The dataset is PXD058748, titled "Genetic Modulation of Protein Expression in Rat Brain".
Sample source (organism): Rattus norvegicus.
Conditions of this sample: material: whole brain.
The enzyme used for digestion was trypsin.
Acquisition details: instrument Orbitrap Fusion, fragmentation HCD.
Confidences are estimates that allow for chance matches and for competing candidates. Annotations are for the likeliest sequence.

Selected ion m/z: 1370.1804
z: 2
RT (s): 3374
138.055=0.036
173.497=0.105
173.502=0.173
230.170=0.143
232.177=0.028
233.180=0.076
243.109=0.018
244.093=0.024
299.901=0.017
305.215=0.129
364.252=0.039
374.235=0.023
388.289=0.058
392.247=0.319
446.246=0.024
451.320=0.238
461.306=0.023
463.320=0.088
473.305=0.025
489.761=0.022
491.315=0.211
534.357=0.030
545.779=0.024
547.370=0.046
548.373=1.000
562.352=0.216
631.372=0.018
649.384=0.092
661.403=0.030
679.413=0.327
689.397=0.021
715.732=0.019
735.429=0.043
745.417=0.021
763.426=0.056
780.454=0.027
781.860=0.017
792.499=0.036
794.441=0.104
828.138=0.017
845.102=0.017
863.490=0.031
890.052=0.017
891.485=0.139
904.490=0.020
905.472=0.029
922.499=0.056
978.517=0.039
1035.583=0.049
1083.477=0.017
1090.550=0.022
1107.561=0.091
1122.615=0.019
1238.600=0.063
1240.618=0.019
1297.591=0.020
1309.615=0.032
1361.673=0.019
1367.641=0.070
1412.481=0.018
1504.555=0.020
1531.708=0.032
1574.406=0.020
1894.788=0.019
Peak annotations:
451.320,y1
548.373,y2
679.413,y3
794.441,y4
922.499,y5
1035.583,y6
1122.615,y7
392.247,b1
491.315,b2
562.352,b3
649.384,b4
763.426,b5
891.485,b6
978.517,b7
1107.561,b8
1238.600,b9
1367.641,b10
661.403,y3-H2O
904.490,y5-H2O
905.472,y5-NH3
473.305,b2-H2O
631.372,b4-H2O
745.417,b5-H2O
364.252,a1
463.320,a2
534.357,a3
735.429,a5
863.490,a6
1361.673,p-NH3++
243.109,internal NQ
244.093,internal QD
305.215,cleaved tag
Possible identities: {"[TMTpro]-SVASNQSEMEYSSLQDMPK[TMTpro]": "firm"}
Chemical formula: C103[13C]14H189N25[15N]4O41S2 | Calculated mass: 2738.3388 Da | Cleavages seen: 17 of 18 | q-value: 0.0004 | Neutral mass: 2738.346 Da | Residues whose order the peaks leave open: Y11-S12